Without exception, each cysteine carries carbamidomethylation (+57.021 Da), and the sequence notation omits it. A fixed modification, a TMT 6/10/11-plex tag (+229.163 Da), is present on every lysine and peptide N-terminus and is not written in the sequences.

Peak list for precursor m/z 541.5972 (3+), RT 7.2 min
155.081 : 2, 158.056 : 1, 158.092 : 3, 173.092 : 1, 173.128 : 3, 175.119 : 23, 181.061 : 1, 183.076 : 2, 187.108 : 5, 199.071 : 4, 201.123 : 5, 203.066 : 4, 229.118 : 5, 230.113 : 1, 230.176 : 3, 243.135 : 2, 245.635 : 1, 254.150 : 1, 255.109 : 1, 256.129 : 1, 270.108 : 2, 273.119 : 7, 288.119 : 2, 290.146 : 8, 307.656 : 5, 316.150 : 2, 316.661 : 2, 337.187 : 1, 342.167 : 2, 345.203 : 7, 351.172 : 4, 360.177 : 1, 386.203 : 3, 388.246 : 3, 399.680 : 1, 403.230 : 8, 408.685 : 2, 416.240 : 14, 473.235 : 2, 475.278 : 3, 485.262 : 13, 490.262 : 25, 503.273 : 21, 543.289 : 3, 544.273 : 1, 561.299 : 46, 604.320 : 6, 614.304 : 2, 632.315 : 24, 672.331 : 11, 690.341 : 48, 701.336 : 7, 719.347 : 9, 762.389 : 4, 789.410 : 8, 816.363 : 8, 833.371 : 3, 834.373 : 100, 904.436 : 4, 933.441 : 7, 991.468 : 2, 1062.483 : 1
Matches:
1) DASESDVEASLDR (confident)
PTMs: only the fixed ones | Elemental formula: C62[13C]4H108N17[15N]O29 | Precursor error: +3.9 ppm | Matched intensity: 77% | Protein: Succinate dehydrogenase flavoprotein subunit (sdhA, P0AC43) | Position in protein: 431-443 | Protein's organism: Escherichia coli | Order not fixed by the main ion series: D1-E4
Ion assignments: 175.119 = y1, 290.146 = y2, 403.230 = y3, 490.262 = y4, 245.635 = y4++, 561.299 = y5, 690.341 = y6, 789.410 = y7, 904.436 = y8, 991.468 = y9, 632.315 = b4, 719.347 = b5, 834.373 = b6, 933.441 = b7, 1062.483 = b8, 158.092 = y1-NH3, 273.119 = y2-NH3, 386.203 = y3-NH3, 473.235 = y4-NH3, 543.289 = y5-H2O, 544.273 = y5-NH3, 672.331 = y6-H2O, 614.304 = b4-H2O, 701.336 = b5-H2O, 816.363 = b6-H2O, 173.128 = internal SL-CO, 201.123 = internal SL, 203.066 = internal SD, 229.118 = internal VE, 270.108 = internal ASE-H2O, 288.119 = internal ASE, 316.150 = internal SLD

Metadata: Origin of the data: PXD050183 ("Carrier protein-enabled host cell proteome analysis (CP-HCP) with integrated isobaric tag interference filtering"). The sample derives from Escherichia coli. Sample conditions: strain: DH5-alpha; material: cell lysate digest; medium: LB broth. Digestion was done with trypsin. Instrument: Orbitrap Fusion, HCD.